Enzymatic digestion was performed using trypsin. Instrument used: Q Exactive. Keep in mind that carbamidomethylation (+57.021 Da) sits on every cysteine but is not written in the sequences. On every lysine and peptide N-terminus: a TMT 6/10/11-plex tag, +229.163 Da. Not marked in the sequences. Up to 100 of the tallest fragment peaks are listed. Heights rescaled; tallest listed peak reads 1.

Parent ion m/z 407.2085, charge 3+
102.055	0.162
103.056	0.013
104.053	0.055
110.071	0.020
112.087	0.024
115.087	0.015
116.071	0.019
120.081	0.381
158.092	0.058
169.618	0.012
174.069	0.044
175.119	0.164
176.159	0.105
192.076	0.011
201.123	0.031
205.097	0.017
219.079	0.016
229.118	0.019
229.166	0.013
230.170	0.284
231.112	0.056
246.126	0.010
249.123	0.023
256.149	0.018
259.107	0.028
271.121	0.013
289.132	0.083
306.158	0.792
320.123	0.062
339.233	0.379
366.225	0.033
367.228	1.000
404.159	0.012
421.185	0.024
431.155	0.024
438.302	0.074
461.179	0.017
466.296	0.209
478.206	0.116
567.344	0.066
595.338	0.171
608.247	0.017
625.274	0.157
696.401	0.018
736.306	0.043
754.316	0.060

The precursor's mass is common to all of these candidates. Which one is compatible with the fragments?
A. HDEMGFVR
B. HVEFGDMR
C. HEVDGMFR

The answer is B. Matched b and y ion counts: 3 for A, 9 for B and 4 for C.

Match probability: 99%
Peaks accounted for: b1 at 367.228, y2 at 306.158, immonium F at 120.081, a1 at 339.233, whole tag at 230.170, b2 at 466.296, b3 at 595.338, y1 at 175.119, immonium E at 102.055, y5 at 625.274, y4 at 478.206, y2-17 at 289.132, a2 at 438.302, a3 at 567.344, FGD internal at 320.123, y6 at 754.316, y1-17 at 158.092, immonium M at 104.053, y6-18 at 736.306, VE-28 internal at 201.123, y3 at 421.185, immonium R-17 at 112.087, immonium H at 110.071, VE internal at 229.118, y5-17 at 608.247, y4-17 at 461.179, FG internal at 205.097, y3-17 at 404.159